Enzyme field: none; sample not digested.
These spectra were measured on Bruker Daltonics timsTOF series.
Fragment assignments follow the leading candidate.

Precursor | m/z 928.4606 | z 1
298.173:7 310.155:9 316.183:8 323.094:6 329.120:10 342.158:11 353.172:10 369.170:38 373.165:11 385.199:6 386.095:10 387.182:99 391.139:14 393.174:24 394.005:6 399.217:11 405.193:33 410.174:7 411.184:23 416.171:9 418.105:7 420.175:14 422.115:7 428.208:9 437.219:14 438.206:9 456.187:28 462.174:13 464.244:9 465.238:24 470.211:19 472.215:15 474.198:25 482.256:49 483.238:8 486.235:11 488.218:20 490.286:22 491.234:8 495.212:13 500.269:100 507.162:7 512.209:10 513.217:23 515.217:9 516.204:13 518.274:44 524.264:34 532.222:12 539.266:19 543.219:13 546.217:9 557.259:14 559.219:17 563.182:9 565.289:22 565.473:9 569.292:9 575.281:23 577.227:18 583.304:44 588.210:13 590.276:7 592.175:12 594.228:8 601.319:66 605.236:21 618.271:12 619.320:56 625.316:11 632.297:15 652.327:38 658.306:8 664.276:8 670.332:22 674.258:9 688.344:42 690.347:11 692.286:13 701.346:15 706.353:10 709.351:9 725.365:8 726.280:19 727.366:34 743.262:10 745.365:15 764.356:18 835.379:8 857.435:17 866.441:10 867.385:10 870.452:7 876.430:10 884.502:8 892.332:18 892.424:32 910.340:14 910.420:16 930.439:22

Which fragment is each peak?
mz,ion
411.184,y4+
524.264,y5+ +I
625.316,y6+ +T
405.193,b4+
518.274,b5+ +I
619.320,b6+ +T
706.353,b7+ +S
393.174,y4-H2O+
387.182,b4-H2O+
500.269,b5-H2O+
601.319,b6-H2O+
688.344,b7-H2O+
745.365,b8-H2O+
490.286,a5+
298.173,int. TTI-H2O
316.183,int. TTI

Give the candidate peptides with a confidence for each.
TTTTITSGF, probability 99%

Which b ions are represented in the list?
b4, b5, b6 and b7.

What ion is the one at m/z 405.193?
For m/z 405.193, the assignment is b4+: the first 4 residues (TTTT), charge 1+.

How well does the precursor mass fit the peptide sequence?
The calculated m/z comes out at 928.4622, for an error of -1.7 ppm.

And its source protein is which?
Nucleoporin-62 C-terminal-like protein (NUP62CL, Q9H1M0), residues 34 to 42.